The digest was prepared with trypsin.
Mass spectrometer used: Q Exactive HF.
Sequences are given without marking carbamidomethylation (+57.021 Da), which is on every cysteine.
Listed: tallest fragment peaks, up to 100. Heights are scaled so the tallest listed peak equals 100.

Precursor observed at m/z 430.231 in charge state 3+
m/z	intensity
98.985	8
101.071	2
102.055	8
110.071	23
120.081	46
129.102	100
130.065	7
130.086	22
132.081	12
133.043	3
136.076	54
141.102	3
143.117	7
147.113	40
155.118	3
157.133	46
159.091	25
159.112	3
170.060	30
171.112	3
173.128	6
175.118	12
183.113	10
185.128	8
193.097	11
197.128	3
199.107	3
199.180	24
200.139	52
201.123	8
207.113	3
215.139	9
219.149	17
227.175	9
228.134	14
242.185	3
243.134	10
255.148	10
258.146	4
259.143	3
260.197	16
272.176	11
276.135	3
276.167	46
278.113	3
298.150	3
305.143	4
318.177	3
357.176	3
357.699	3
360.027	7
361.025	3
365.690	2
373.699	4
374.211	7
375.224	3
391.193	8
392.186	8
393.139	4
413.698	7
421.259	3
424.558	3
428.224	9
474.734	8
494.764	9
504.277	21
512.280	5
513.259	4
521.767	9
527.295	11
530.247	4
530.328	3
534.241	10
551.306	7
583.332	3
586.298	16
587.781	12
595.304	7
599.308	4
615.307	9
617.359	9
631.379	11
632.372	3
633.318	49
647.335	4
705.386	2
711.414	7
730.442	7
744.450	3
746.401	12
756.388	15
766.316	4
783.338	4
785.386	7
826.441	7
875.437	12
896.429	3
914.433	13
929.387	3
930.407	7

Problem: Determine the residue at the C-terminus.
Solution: K (lysine).

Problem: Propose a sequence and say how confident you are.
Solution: VFKEWSHDLK
ID confidence: good, 90%
Alternative assignments: -

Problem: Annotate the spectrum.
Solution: 102.06: imm. E | 110.07: imm. H | 120.08: imm. F | 129.10: y1-H2O | 130.09: y1-NH3 | 147.11: y1 | 159.09: imm. W | 219.15: a2 | 242.19: y2-H2O | 260.20: y2 | 375.22: y3 | 424.56: parent-NH3^3 | 504.28: b4 | 512.28: y4 | 513.26: y8-NH3^2 | 521.77: y8^2 | 586.30: y9-H2O^2 | 595.30: y9^2 | 599.31: y5 | 785.39: y6 | 896.43: b7-H2O | 914.43: y7
Apparently also in the isolation window: NLELDTR/2 at m/z 430.73, with 175.12: y1 | 228.13: b2 | 276.17: y2 | 357.18: b3 | 391.19: y3 | 633.32: y5 | 746.40: y6